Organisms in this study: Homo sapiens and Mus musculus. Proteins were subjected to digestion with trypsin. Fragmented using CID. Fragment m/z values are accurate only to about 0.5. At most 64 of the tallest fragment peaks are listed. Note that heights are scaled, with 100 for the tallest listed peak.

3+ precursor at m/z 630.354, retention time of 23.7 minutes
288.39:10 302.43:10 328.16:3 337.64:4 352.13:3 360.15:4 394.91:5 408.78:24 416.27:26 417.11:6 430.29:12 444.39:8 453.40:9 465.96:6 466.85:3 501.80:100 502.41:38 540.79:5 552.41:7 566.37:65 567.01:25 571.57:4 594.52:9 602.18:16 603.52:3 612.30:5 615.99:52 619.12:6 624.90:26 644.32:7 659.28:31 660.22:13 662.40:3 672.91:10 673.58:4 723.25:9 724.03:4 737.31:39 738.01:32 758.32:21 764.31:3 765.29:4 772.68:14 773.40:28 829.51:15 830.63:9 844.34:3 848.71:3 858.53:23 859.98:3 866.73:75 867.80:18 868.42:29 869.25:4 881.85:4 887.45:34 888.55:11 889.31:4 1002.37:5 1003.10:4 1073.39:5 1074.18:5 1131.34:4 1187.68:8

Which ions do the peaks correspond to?
- y4, 416.27
- y7, 659.28
- y8, 758.32
- y10, 1002.37
- b6++, 566.37
- b7++, 615.99
- b8++, 644.32
- b9++, 672.91
- b10++, 737.31
- b11++, 773.40
- b12++, 829.51
- y3-NH3, 328.16
- y9++ or b4++, 444.39
- y10++ or b5++, 501.80
- y6 or y12++, 602.18
- y9 or b4, 887.45
- y4 isotope, 417.11
- y7 isotope, 660.22

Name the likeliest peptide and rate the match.
(tmt)-K(tmt)VNSDEVGGEALGR
Match confidence: very high

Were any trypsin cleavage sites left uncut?
1, on the C-terminal side of K1.

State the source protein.
Hemoglobin subunit beta-1 (Hbb-b1, P02088, Mus musculus), residues 18 to 31 (not unique: other genes encoding it, 4).

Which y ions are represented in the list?
y4, y7, y8 and y10.

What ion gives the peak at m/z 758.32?
The peak at m/z 758.32 is the ion y8, which here means the last 8 residues (VGGEALGR), charge 1+.